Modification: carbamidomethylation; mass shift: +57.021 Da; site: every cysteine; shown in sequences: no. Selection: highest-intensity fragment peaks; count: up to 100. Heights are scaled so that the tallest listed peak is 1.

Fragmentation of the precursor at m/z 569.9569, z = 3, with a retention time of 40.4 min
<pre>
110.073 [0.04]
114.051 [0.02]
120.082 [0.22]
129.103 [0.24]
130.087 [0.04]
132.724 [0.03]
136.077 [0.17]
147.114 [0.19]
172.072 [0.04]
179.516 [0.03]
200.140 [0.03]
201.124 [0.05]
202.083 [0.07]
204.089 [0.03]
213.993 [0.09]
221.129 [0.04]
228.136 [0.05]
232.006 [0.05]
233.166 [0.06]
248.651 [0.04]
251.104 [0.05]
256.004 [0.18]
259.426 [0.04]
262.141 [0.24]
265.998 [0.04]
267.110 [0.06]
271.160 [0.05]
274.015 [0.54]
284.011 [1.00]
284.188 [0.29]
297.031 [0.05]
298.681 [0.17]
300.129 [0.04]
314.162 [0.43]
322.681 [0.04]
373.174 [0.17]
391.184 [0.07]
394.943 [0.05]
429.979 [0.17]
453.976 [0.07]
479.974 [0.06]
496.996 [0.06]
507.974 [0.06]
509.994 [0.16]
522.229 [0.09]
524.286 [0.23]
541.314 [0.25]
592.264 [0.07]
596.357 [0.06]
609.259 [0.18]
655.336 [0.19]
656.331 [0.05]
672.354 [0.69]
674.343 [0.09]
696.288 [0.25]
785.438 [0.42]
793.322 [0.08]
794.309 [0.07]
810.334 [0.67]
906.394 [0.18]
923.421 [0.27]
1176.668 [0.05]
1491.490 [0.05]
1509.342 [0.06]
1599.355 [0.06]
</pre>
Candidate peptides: {"KLQGNMLLNSSMEDK": "secure, 99%"}
Theoretical neutral mass: 1706.8331 Da
Error: +9.2 ppm
Explained intensity: 46%
Bonds covered: 10 of 14
Protein: Ermin (ERMN, Q8TAM6)
Species: Homo sapiens
Neutral mass: 1706.849 Da
Residues the ladder does not order: K1-N5
Peak annotations: y1-H2O at 129.103, y1-NH3 at 130.087, y1 at 147.114, int GN at 172.072, int LN-CO at 200.140, int NS at 202.083, int LN at 228.136, y2 at 262.141, b5++ at 271.160, y3-H2O at 373.174, y3 at 391.184, y4 at 522.229, b5-NH3 at 524.286, b5 at 541.314, y5 at 609.259, b6 at 672.354, y6 at 696.288, b7 at 785.438, y7 at 810.334, y8-NH3 at 906.394, y8 at 923.421

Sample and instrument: The analysed material came from Homo sapiens. The proteins had been digested by trypsin. Precursor fragmentation: HCD.